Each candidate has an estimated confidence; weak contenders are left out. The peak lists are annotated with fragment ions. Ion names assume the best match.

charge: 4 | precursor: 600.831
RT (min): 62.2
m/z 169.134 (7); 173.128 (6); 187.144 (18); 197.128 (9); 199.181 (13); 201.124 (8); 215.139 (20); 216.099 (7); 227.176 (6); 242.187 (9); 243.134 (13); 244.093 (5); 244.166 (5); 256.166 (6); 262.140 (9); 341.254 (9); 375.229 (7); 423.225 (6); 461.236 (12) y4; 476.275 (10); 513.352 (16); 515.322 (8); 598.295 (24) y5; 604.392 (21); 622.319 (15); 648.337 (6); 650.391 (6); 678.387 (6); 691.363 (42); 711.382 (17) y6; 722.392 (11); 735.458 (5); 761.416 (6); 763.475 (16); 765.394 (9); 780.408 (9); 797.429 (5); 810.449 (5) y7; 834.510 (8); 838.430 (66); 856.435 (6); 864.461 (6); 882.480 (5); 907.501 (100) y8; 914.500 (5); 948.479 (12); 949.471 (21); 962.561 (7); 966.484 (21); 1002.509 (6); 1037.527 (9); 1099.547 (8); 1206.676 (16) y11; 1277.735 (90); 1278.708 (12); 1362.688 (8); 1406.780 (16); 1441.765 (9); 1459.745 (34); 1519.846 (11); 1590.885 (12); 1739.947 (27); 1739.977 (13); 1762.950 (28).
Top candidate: VGNENFALIHVSLVPVIHGEQK
Probability: 90%
PTMs: none; Chemical formula: C109H174N30O31; Monoisotopic mass: 2399.2961 Da; Bond coverage: 6 of 21; From protein: CTP synthase (URA7, Q5AK79); Protein's organism: Candida albicans; Observed mass: 2399.295 Da; Order not shown by the fragments: V1-V11, S12-V14, G19-K22

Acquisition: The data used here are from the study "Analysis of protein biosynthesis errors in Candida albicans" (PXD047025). Sampled organism(s): Candida albicans. Recorded for this sample: strain: T0; genotype: wild type; material: cells; medium: YPD; time: exponential phase (OD 1.0-1.5). Digest: trypsin. The mass spectrometer used for acquisition was Q Exactive.